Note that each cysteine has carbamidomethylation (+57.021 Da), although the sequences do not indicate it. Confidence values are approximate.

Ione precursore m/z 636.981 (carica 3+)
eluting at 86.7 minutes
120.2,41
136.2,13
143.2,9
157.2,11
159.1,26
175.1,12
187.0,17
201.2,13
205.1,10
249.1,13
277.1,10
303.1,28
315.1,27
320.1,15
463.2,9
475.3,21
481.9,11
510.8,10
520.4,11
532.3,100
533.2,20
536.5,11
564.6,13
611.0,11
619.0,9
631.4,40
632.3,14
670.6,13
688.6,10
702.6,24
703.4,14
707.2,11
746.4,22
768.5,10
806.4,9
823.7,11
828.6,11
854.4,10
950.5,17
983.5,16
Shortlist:
1) IYWQGPTLGFDVGGDGAR (99%)
Modified residues: none
Explained intensity: 49%
What each peak is: 120.2 immonium F, 136.2 immonium Y, 157.2 y1-18, 159.1 immonium W, 175.1 y1, 249.1 a2, 277.1 b2, 303.1 y3, 463.2 b3, 475.3 y5, 532.3 y6, 533.2 y6 isotope, 746.4 y8, 950.5 y10

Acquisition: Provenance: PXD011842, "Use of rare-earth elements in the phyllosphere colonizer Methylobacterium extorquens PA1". Biological source: Methylorubrum extorquens PA1. Sample details: strain: PA1; material: bacterial cells. Digestion: trypsin. How were the spectra acquired? On Orbitrap Fusion, using HCD. Low-resolution MS/MS; allow 0.5 m/z on fragment masses.